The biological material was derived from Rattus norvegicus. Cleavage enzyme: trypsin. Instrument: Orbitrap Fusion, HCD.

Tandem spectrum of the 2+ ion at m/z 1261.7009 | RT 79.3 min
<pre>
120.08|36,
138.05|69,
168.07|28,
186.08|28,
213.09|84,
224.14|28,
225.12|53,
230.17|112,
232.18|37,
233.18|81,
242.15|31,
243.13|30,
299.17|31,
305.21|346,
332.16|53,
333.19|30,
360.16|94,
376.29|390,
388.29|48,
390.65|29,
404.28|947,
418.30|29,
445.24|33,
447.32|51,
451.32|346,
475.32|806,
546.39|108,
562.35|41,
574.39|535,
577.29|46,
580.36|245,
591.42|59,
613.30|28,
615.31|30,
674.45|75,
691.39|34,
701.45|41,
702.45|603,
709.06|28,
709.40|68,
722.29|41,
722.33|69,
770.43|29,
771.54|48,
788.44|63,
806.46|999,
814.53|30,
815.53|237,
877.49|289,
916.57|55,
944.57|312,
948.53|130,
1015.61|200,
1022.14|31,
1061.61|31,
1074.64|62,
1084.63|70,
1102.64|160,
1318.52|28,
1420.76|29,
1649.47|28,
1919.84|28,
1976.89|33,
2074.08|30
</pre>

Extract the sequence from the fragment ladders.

Since the precursor at m/z 1261.7009 has charge 2+, its neutral mass is 2521.387 Da.

With water plus a proton (19.018) as the starting point, the y ladder from the C-terminus reads:
y1 451.32: +432.30 = K(+304.21)
y2 580.36: +129.04 = E
y3 709.40: +129.04 = E
y4 806.46: +97.06 = P
y5 877.49: +71.03 = A
y6 948.53: +71.04 = A
y7 1061.61: +113.08 = L/I
y ion 1420.76: +359.15 = a gap, left open
Intact peptide (MH+) less the final y ion: 1101.63 = a gap, left open

b series, reading in from the N-terminus, initial value a proton (1.007):
b1 404.28: +403.27 = V with the terminal +304.21
b2 475.32: +71.04 = A
b3 574.39: +99.07 = V
b4 702.45: +128.06 = Q
b5 815.53: +113.08 = L/I
b6 944.57: +129.04 = E
b7 1015.61: +71.04 = A
b8 1102.64: +87.03 = S

What the steps support is (+304.21)-VAVQLEAS<359.15>LAAPEEK(+304.21); they leave the rest open. L stands for leucine or isoleucine, which have the same mass.

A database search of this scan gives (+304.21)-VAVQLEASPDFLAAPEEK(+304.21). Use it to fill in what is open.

359.15 = PDF (calculated 359.148)
Calculated mass 2521.393 Da; observed 2521.387 Da.

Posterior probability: 0.99
Ion assignments:
y(1): 451.32
y(2): 580.36
y(3): 709.40
y(4): 806.46
y(5): 877.49
y(6): 948.53
y(7): 1061.61
y(10): 1420.76
b(1): 404.28
b(2): 475.32
b(3): 574.39
b(4): 702.45
b(5): 815.53
b(6): 944.57
b(7): 1015.61
b(8): 1102.64
y(2)-H2O: 562.35
y(3)-H2O: 691.39
y(4)-H2O: 788.44
b(8)-H2O: 1084.63
a(1): 376.29
a(2): 447.32
a(3): 546.39
a(4): 674.45
a(6): 916.57
a(8): 1074.64
int PD: 213.09
int LE-H2O: 225.12
int QL: 242.15
int LE: 243.13
int AVQ: 299.17
int PDF: 360.16
int PDFLAA: 615.31
immonium F: 120.08
whole tag: 305.21